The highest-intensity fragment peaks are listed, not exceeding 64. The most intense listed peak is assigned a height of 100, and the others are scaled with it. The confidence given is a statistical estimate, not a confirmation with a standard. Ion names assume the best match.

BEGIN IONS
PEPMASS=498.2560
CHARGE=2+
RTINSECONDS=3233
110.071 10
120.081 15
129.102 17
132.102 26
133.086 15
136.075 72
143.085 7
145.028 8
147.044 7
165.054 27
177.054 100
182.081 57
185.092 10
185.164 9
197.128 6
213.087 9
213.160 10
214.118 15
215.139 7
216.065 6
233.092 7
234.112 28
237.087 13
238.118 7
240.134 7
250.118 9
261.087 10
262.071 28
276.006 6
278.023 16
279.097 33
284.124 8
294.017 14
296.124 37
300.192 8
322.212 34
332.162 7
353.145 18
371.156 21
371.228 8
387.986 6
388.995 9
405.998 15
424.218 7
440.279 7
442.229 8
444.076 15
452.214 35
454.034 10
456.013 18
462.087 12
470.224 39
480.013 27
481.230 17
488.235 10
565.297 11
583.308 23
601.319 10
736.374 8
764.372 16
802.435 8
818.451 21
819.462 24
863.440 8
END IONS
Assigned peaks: 182.081 [y1 +Y] | 296.124 [y2 +N] | 488.235 [b5] | 601.319 [b6 +L] | 279.097 [y2-NH3] | 213.087 [b2-H2O] | 284.124 [b3-H2O] | 371.156 [b4-H2O] | 470.224 [b5-H2O] | 583.308 [b6-H2O] | 300.192 [SVL internal] | 371.228 [ASVL internal] | 136.075 [imm(Y)]
Peptide call: ETASVLVNY
Confidence: almost certain, 99%
Competing matches: n/a
Precursor mass error: +0.3 ppm
Bonds covered: 4 of 8
Order taken from the database: E1-V5

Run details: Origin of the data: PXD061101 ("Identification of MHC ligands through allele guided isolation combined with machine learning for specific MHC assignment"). Organism(s): Homo sapiens. Conditions of this sample: strain: LP-1; material: cell line MHC class I immunopeptides; extract: 50% acetonitrile C18 elution. Enzyme field: none; sample not digested. Instrument and fragmentation method: Q Exactive, HCD.